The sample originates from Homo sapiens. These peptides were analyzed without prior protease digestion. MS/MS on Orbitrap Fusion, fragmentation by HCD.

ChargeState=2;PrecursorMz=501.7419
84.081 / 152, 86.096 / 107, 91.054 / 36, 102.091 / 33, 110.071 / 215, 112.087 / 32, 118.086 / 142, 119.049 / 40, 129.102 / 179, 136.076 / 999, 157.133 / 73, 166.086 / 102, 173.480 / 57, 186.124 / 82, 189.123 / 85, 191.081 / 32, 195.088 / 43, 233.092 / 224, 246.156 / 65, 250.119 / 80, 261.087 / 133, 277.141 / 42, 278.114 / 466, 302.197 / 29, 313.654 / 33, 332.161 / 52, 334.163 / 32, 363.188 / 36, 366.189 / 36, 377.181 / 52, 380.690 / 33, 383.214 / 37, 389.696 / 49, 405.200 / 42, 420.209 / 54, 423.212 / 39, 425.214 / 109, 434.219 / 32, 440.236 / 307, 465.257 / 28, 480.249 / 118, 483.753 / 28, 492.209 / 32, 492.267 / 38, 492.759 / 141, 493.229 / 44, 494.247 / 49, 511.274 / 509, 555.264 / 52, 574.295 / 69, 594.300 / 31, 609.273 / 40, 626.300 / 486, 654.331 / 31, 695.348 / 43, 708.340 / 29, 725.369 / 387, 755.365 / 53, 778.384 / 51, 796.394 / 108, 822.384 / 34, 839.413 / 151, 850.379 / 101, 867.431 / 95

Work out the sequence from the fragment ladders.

Precursor record: m/z 501.7419 | charge 2+ | neutral mass 1001.469 Da.

y series, C-terminal residue first, counted from water plus a proton (19.018):
y2 246.156: +227.138 = maybe A + R, or L/I + N, or Q + V; order not shown
y3 383.214: +137.058 = H
y4 440.236: +57.022 = G
y5 511.274: +71.038 = A
y6 626.300: +115.026 = D
y7 725.369: +99.069 = V
y8 839.413: +114.044 = N
From the last y ion up to MH+: 163.06 = Y

b ladder from the N-terminus, baseline proton = 1.007:
b2 278.114: +277.107 = maybe N + Y; order not shown
b3 377.181: +99.067 = V
b4 492.209: +115.028 = D

Result: YNVDAGH[gap 227.138], incomplete where a mass is shown.

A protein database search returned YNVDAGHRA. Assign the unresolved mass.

227.138 Da is RA, whose residues add up to 227.138.
Whole peptide: calculated 1001.468 Da, measured 1001.469.

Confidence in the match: high
Interpreted peaks:
110.07  Imm-H
112.09  Imm-R-NH3
136.08  Imm-Y
195.09  internal-GH
246.16  y2
250.12  a2
261.09  b2-NH3
278.11  b2
313.65  y6++
363.19  y7++
366.19  y3-NH3
377.18  b3
383.21  y3
420.21  y8++
423.21  y4-NH3
440.24  y4
492.21  b4
493.23  p-NH3++
494.25  y5-NH3
511.27  y5
609.27  y6-NH3
626.30  y6
708.34  y7-NH3
725.37  y7
822.38  y8-NH3
839.41  y8